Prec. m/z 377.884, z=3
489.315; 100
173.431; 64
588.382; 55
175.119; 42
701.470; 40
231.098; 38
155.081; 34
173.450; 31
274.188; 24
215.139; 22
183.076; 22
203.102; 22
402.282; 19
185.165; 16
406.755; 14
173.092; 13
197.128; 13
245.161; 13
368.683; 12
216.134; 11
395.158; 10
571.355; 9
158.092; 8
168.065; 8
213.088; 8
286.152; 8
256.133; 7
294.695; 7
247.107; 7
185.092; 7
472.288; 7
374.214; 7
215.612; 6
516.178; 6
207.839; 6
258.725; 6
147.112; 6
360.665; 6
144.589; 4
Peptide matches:
1. EATELVSKVR, 0.99
Monoisotopic mass: 1130.6295 Da; Cleavages seen: 6 of 9; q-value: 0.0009; Protein: Cell wall binding protein cwp2 (cwp2, Q183M5); Residues: 39-48; Species: Clostridioides difficile; Precursor neutral mass: 1130.630 Da
Matched peaks:
489.315; 100 y4
173.431; 64 n/a
588.382; 55 y5
175.119; 42 y1
701.470; 40 y6
231.098; 38 internal TE
155.081; 34 n/a
173.450; 31 n/a
274.188; 24 y2
215.139; 22 n/a
183.076; 22 b2-H2O
203.102; 22 internal TE-CO
402.282; 19 y3
185.165; 16 n/a
406.755; 14 y7-H2O++
173.092; 13 a2
197.128; 13 n/a
245.161; 13 y4++
368.683; 12 n/a
216.134; 11 internal SK
395.158; 10 n/a
571.355; 9 y5-NH3
158.092; 8 y1-NH3
168.065; 8 n/a
213.088; 8 internal TE-H2O
286.152; 8 n/a
256.133; 7 n/a
294.695; 7 y5++
247.107; 7 n/a
185.092; 7 n/a
472.288; 7 y4-NH3
374.214; 7 n/a
215.612; 6 n/a
516.178; 6 n/a
207.839; 6 n/a
258.725; 6 n/a
147.112; 6 n/a
360.665; 6 n/a
144.589; 4 n/a

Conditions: This one is from Clostridioides difficile 630. Recorded for this sample: strain: 630; material: cell lysate; extract: RNA-bait pull-down eluate (streptavidin beads). The peptides result from digestion with trypsin. Fragment spectra were generated by HCD and measured on Orbitrap Fusion.